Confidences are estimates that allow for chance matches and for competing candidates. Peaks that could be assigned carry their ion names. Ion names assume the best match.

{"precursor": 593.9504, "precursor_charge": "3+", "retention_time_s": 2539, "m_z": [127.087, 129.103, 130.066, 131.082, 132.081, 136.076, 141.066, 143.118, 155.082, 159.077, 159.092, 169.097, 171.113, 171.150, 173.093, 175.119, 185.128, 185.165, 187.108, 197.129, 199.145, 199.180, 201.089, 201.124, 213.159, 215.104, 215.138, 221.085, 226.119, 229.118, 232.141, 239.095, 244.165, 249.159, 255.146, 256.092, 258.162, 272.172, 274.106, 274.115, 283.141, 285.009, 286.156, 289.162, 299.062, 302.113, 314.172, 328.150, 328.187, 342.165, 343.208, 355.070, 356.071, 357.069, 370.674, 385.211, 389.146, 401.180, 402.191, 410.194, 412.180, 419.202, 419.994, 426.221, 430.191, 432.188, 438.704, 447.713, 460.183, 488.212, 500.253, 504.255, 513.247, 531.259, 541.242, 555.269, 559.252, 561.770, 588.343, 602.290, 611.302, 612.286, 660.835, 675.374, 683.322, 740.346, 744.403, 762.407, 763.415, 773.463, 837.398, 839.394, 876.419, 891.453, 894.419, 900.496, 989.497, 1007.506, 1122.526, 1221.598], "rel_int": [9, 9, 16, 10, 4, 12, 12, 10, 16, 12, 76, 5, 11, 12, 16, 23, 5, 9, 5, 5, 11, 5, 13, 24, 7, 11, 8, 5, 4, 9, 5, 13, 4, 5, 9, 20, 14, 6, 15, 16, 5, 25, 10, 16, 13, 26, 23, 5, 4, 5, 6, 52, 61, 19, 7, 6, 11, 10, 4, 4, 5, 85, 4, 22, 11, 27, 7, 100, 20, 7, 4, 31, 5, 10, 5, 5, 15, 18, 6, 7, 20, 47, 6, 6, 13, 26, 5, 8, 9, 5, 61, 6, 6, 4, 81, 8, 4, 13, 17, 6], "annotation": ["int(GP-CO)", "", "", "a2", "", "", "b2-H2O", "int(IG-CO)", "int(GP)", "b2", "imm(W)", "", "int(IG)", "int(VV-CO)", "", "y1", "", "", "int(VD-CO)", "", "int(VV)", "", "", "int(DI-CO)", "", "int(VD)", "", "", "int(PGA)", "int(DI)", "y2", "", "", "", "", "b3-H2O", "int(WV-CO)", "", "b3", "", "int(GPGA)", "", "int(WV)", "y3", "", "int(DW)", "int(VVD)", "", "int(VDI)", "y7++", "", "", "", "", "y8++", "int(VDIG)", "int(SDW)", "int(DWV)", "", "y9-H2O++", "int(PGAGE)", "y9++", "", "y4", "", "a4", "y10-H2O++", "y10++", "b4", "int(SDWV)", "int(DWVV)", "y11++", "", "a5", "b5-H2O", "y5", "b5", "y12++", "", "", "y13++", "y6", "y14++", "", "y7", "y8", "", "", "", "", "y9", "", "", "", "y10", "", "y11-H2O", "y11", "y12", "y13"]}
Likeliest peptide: ASDWVVDIGPGAGEHGGR (almost certain)
Modified residues: none; Formula: C76H114N24O26; Monoisotopic mass: 1778.8336 Da; Share of listed intensity explained: 71%; Bonds covered: 16 of 17; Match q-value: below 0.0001; From protein: UvrABC system protein A (uvrA, Q0RGZ8); Protein positions: 553-570; Protein's organism: Frankia alni; Neutral mass: 1778.829 Da

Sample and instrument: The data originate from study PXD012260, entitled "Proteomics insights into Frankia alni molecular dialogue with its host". Sample from Frankia alni ACN14a. Protease used: trypsin. The peptides were measured on Q Exactive.